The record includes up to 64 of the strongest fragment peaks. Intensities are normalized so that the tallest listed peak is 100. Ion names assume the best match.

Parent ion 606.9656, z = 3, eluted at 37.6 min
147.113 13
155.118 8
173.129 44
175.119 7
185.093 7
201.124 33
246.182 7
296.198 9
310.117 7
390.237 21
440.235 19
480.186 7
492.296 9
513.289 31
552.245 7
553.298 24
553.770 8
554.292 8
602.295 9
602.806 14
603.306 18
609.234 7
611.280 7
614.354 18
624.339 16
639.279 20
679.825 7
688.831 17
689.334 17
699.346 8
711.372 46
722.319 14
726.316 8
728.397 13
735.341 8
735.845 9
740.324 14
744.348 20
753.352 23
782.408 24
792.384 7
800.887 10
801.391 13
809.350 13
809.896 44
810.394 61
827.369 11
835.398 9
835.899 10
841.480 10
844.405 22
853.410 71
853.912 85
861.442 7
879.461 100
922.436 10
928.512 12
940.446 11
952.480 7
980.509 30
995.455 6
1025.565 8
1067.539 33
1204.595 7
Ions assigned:
147.113,y1
246.182,y2
390.237,y4
553.298,y5
624.339,y6
711.372,y7
782.408,y8
879.461,y9
440.235,y9^2
980.509,y10
1067.539,y11
1204.595,y12
602.806,y12^2
688.831,y14^2
753.352,y15^2
809.896,y16^2
853.410,y17^2
201.124,b2
940.446,b9
861.442,y9-H2O
679.825,y14-H2O^2
744.348,y15-H2O^2
800.887,y16-H2O^2
844.405,y17-H2O^2
296.198,b3-H2O
922.436,b9-H2O
173.129,a2
310.117,internal-GDH
603.306,y12^2 13C
689.334,y14^2 13C
801.391,y16-H2O^2 13C
810.394,y16^2 13C
853.912,y17^2 13C
Possible sequences:
1. LSLEGDHSTPASAYGSVK, 0.99
Elemental formula: C78H123N21O29
Calculated mass: 1817.8796 Da
Error: -2.5 ppm
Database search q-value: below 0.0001

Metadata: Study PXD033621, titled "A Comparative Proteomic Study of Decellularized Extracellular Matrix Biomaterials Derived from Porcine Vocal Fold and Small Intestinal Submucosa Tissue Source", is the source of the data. Source species: Sus scrofa. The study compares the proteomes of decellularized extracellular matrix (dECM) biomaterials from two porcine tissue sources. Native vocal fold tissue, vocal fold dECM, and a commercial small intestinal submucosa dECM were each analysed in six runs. Recorded for this sample: material: vocal fold; treatment: decellularized. Digestion protease: trypsin. The peptides were measured on Orbitrap Fusion.